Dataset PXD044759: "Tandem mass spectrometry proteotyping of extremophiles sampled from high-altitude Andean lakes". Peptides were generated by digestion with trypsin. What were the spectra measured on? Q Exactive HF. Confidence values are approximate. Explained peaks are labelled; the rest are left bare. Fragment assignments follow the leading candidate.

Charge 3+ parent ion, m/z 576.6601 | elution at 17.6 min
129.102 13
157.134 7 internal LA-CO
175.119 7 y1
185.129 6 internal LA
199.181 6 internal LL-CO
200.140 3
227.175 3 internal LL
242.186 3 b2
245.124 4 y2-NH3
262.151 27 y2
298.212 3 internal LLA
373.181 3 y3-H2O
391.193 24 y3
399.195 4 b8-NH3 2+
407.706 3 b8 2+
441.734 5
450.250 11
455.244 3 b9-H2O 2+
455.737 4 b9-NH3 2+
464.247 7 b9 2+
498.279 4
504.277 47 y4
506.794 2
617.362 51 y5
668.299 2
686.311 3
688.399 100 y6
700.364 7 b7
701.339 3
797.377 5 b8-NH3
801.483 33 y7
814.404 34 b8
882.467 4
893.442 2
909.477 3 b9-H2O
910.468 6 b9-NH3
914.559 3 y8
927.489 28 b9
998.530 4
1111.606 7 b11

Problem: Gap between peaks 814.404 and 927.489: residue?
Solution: The separation is 113.085, consistent with leucine or isoleucine (L/I) at residue mass 113.084.

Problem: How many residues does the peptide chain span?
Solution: 16 amino acid residues.

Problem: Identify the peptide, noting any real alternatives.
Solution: LKGNTGENLLALLESR, probability 0.95

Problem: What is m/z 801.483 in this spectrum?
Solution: m/z 801.483 represents y7, namely the last 7 residues (LALLESR), charge 1+.

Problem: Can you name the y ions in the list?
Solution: y1, y2, y3, y4, y5, y6, y7 and y8.

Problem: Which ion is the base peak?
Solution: m/z 688.399 corresponds to y6, i.e. the last 6 residues (ALLESR), charge 1+.

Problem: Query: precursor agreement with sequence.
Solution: Computed m/z 576.6599, giving +0.4 ppm error.